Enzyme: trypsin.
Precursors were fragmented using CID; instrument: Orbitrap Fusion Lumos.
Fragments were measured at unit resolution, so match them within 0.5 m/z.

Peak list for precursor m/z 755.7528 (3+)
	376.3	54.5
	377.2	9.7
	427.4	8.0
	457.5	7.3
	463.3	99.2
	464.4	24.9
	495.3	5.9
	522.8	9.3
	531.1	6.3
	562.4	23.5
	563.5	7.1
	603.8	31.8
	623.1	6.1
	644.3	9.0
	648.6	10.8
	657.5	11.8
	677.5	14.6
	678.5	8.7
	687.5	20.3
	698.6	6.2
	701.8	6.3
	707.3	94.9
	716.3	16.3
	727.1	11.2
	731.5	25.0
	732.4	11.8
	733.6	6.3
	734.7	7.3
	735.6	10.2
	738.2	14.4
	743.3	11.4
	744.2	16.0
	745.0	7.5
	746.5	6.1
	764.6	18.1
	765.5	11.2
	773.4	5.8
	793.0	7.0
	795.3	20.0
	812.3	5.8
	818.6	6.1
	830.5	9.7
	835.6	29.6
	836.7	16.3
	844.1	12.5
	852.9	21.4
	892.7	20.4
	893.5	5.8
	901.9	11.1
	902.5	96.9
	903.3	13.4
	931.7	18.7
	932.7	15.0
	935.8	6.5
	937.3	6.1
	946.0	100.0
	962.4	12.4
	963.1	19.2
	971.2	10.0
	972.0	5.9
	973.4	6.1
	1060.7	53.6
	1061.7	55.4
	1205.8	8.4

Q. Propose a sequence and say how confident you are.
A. (+229.16)-MGTLVSLEPSSVASDVSK(+229.16) - near certain, 99%

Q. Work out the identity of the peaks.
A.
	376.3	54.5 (y1)
	377.2	9.7 (y1 M+1)
	427.4	8.0 (unknown)
	457.5	7.3 (unknown)
	463.3	99.2 (y2)
	464.4	24.9 (y2 M+1)
	495.3	5.9 (unknown)
	522.8	9.3 (unknown)
	531.1	6.3 (unknown)
	562.4	23.5 (y3)
	563.5	7.1 (y3 M+1)
	603.8	31.8 (y10²⁺)
	623.1	6.1 (b10²⁺)
	644.3	9.0 (unknown)
	648.6	10.8 (unknown)
	657.5	11.8 (b11-H2O²⁺)
	677.5	14.6 (y4)
	678.5	8.7 (unknown)
	687.5	20.3 (unknown)
	698.6	6.2 (unknown)
	701.8	6.3 (unknown)
	707.3	94.9 (unknown)
	716.3	16.3 (unknown)
	727.1	11.2 (unknown)
	731.5	25.0 (b5)
	732.4	11.8 (b5 M+1)
	733.6	6.3 (unknown)
	734.7	7.3 (unknown)
	735.6	10.2 (unknown)
	738.2	14.4 (unknown)
	743.3	11.4 (unknown)
	744.2	16.0 (unknown)
	745.0	7.5 (unknown)
	746.5	6.1 (y5-H2O)
	764.6	18.1 (y5)
	765.5	11.2 (y5 M+1)
	773.4	5.8 (unknown)
	793.0	7.0 (unknown)
	795.3	20.0 (b14²⁺)
	812.3	5.8 (unknown)
	818.6	6.1 (b6)
	830.5	9.7 (unknown)
	835.6	29.6 (y6)
	836.7	16.3 (y6 M+1)
	844.1	12.5 (unknown)
	852.9	21.4 (unknown)
	892.7	20.4 (unknown)
	893.5	5.8 (unknown)
	901.9	11.1 (b16²⁺)
	902.5	96.9 (unknown)
	903.3	13.4 (unknown)
	931.7	18.7 (b7)
	932.7	15.0 (unknown)
	935.8	6.5 (unknown)
	937.3	6.1 (unknown)
	946.0	100.0 (b17²⁺)
	962.4	12.4 (unknown)
	963.1	19.2 (unknown)
	971.2	10.0 (unknown)
	972.0	5.9 (unknown)
	973.4	6.1 (unknown)
	1060.7	53.6 (b8)
	1061.7	55.4 (unknown)
	1205.8	8.4 (y10)